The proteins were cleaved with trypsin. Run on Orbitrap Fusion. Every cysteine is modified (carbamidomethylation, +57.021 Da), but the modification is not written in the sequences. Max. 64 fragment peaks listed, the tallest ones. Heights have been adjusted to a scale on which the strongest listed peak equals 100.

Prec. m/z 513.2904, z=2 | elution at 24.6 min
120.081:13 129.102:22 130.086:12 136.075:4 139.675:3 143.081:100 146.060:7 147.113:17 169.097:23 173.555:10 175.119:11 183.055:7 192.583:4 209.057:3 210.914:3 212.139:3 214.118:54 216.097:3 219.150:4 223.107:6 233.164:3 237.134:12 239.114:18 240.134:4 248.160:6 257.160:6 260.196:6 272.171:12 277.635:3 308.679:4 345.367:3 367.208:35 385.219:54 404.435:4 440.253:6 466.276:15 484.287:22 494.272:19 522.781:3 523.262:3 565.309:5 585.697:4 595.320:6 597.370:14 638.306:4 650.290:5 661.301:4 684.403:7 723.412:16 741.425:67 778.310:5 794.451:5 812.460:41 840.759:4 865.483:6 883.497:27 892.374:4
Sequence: AAAAGSLVHTK 0.99
Modifications: none
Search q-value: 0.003
Precursor neutral mass: 1024.566 Da
Termini: one end was not made by the enzyme
Labelled peaks: 143.081 b2 | 741.425 y7 | 214.118 b3 | 385.219 y3 | 812.460 y8 | 367.208 y3-H2O | 883.497 y9 | 129.102 y1-H2O | 484.287 y4 | 239.114 int. HT | 147.113 y1 | 723.412 y7-H2O | 466.276 y4-H2O | 597.370 y5 | 130.086 y1-NH3 | 237.134 int. VH | 684.403 y6 | 248.160 y2 | 865.483 y9-H2O | 794.451 y8-H2O | 216.097 int. AGS